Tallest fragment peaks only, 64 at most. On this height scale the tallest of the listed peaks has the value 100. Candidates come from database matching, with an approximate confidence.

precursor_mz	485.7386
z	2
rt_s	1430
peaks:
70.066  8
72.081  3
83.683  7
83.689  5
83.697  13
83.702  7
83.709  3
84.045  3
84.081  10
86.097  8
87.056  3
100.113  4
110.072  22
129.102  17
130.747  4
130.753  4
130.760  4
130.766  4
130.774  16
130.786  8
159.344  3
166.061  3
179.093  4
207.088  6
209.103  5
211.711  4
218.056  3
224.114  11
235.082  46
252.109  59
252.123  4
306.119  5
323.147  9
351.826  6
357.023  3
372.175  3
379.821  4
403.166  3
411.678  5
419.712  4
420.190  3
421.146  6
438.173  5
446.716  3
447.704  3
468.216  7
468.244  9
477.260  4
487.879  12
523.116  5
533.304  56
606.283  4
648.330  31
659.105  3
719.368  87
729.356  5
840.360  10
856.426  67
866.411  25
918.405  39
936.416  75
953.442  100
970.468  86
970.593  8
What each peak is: L/I immonium 86.097; a(1)+ 87.056; H immonium 110.072; int. HA 209.103; a(2)+ 224.114; b(2)-NH3+ 235.082; b(2)+ 252.109; b(3)-NH3+ 306.119; b(3)+ 323.147; b(8)-NH3++ 411.678; y(8)-H2O++ 419.712; b(8)++ 420.190; b(4)-NH3+ 421.146; b(4)+ 438.173; y(5)+ 533.304; y(6)+ 648.330; y(7)+ 719.368; y(8)+ 856.426; p+ 970.468
First choice: NHADSRASL
Conf.: 99%
Modified residues: none
Theoretical neutral mass: 969.4628 Da
Share of listed intensity explained: 52%
Bonds covered: 5 of 8
Taxon: Homo sapiens
Residues whose order the peaks leave open: S5-S8

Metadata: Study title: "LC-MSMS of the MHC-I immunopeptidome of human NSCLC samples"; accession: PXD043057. Sample organism: Homo sapiens. The workflow contained no protease digestion step. Recorded on orbitrap.